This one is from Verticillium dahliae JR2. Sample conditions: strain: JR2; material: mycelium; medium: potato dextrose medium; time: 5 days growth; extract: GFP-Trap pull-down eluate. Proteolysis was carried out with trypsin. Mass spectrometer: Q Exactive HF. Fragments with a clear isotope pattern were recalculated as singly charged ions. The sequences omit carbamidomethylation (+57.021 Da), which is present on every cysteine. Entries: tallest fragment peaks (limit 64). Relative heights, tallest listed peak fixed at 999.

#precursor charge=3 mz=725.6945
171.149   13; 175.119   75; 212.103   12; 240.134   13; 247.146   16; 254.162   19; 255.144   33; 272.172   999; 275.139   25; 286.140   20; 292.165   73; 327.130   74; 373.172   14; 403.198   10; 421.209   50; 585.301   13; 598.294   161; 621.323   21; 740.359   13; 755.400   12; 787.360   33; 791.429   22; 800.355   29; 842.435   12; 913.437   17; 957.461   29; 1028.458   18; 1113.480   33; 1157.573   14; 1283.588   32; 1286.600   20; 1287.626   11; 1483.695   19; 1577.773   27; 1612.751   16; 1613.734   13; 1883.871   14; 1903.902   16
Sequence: YKESLGLGGGGKDLSDPNDPR
Confidence in the match: 0.99
Elemental formula: C92H147N27O34 | Error: +0.6 ppm | Explained intensity: 83% | Bonds covered: 10 of 20 | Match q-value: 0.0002 | Measured neutral mass: 2174.062 Da | Residues whose order the peaks leave open: Y1-K2, S4-L5, G6-L7, G8-K12, S15-D16, P17-D19
What each peak is:
171.149   13 (?); 175.119   75 (y1); 212.103   12 (internal-PN); 240.134   13 (?); 247.146   16 (?); 254.162   19 (y2-18); 255.144   33 (y2-17); 272.172   999 (y2); 275.139   25 (b2-17); 286.140   20 (?); 292.165   73 (b2); 327.130   74 (internal-DPN); 373.172   14 (?); 403.198   10 (b3-18); 421.209   50 (b3); 585.301   13 (?); 598.294   161 (y5); 621.323   21 (b5); 740.359   13 (y15-18^2+); 755.400   12 (?); 787.360   33 (?); 791.429   22 (b7); 800.355   29 (y7); 842.435   12 (?); 913.437   17 (y8); 957.461   29 (?); 1028.458   18 (y9); 1113.480   33 (?); 1157.573   14 (?); 1283.588   32 (?); 1286.600   20 (?); 1287.626   11 (?); 1483.695   19 (?); 1577.773   27 (b16); 1612.751   16 (?); 1613.734   13 (?); 1883.871   14 (?); 1903.902   16 (b19)